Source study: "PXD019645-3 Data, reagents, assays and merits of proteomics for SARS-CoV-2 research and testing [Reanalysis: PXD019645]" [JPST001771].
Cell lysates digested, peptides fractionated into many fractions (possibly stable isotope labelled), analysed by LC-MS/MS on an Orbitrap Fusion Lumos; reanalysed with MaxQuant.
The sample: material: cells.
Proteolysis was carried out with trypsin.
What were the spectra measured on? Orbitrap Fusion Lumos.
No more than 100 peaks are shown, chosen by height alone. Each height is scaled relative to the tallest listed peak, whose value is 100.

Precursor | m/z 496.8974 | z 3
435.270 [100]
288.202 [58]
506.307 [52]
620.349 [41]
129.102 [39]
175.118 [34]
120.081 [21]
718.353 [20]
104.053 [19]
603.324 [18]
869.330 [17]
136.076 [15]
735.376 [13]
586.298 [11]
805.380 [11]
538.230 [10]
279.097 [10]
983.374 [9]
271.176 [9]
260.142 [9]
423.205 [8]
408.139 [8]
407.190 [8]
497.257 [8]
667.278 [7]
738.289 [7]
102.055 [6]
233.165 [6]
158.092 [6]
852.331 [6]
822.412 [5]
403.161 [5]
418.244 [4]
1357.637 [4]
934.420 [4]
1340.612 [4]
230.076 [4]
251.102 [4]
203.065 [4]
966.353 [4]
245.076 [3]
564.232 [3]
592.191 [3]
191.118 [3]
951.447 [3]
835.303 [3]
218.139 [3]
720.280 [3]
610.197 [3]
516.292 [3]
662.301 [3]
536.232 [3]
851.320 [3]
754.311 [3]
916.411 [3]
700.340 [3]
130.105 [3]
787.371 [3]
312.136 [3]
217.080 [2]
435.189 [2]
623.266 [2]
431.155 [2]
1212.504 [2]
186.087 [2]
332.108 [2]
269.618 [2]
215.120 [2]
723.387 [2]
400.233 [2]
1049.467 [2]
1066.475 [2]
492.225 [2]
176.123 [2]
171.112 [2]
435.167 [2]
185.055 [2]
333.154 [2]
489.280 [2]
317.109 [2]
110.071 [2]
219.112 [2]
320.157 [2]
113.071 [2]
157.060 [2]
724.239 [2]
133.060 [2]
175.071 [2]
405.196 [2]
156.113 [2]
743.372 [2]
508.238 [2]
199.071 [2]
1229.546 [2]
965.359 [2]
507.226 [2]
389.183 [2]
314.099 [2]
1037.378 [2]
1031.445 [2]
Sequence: MKYDESDNAFIR
Confidence in the match: 99%
Monoisotopic mass: 1487.6715 Da; Bonds covered: 11 of 11; Observed mass: 1487.670 Da
Peak annotations: 102.055: imm E | 104.053: imm M | 120.081: imm F | 136.076: imm Y | 158.092: y1-NH3 | 175.071: internal SD-CO | 175.118: y1 | 176.123: y1 13C | 185.055: internal SD-H2O | 186.087: internal NA | 191.118: internal AF-CO | 199.071: internal ES-H2O | 203.065: internal SD | 217.080: internal ES | 218.139: y3^2+ | 219.112: internal AF | 230.076: internal DN | 245.076: internal DE | 251.102: internal YD-CO | 260.142: b2 | 269.618: b4^2+ | 271.176: y2-NH3 | 279.097: internal YD | 288.202: y2 | 314.099: internal DES-H2O | 317.109: internal SDN | 332.108: internal DES | 333.154: internal NAF | 405.196: b3-H2O | 407.190: internal KYD | 408.139: internal YDE | 418.244: y3-NH3 | 423.205: b3 | 435.167: b7^2+ | 435.270: y3 | 489.280: y4-NH3 | 506.307: y4 | 536.232: internal KYDE | 538.230: b4 | 603.324: y5-NH3 | 620.349: y5 | 667.278: b5 | 718.353: y6-NH3 | 735.376: y6 | 754.311: b6 | 805.380: y7-NH3 | 822.412: y7 | 851.320: b7-H2O | 869.330: b7 | 934.420: y8-NH3 | 951.447: y8 | 965.359: b8-H2O | 966.353: b8-NH3 | 983.374: b8 | 1037.378: b9-NH3 | 1066.475: y9 | 1212.504: y10-NH3 | 1229.546: y10 | 1340.612: y11-NH3 | 1357.637: y11